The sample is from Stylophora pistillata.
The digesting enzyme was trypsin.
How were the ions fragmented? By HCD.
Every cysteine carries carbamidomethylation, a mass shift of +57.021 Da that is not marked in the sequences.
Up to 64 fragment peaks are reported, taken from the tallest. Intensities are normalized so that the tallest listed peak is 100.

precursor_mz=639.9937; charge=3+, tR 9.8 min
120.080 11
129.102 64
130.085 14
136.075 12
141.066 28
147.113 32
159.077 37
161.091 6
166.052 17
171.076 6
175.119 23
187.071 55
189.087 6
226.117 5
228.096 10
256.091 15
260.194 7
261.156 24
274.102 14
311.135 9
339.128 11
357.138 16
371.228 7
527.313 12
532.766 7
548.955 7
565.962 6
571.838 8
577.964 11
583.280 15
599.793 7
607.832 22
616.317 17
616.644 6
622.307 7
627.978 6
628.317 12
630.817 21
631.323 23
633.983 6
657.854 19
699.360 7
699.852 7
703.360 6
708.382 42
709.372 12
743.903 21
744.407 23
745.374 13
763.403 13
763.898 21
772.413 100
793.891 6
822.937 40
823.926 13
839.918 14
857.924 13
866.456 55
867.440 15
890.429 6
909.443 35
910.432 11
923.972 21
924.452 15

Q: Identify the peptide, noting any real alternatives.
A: ADSTGATGDRLKEGANINK
Estimated probability: 99%

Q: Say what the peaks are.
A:
ion	m/z
y(1)-H2O	129.102
y(1)-NH3	130.085
y(1)	147.113
a(2)	159.077
ST-CO internal	161.091
ST-H2O internal	171.076
b(2)	187.071
ST internal	189.087
b(3)-H2O	256.091
y(2)	261.156
b(3)	274.102
b(4)-H2O	357.138
LKE internal	371.228
y(10) 2+	571.838
y(18) 3+	616.317
precursor-H2O 3+	633.983
y(12) 2+	657.854
y(13) 2+	708.382
y(14) 2+	743.903
y(14) 2+ iso1	744.407
y(15)-H2O 2+	763.403
y(15)-NH3 2+	763.898
y(15) 2+	772.413
y(16) 2+	822.937
y(17) 2+	866.456
y(18) 2+	923.972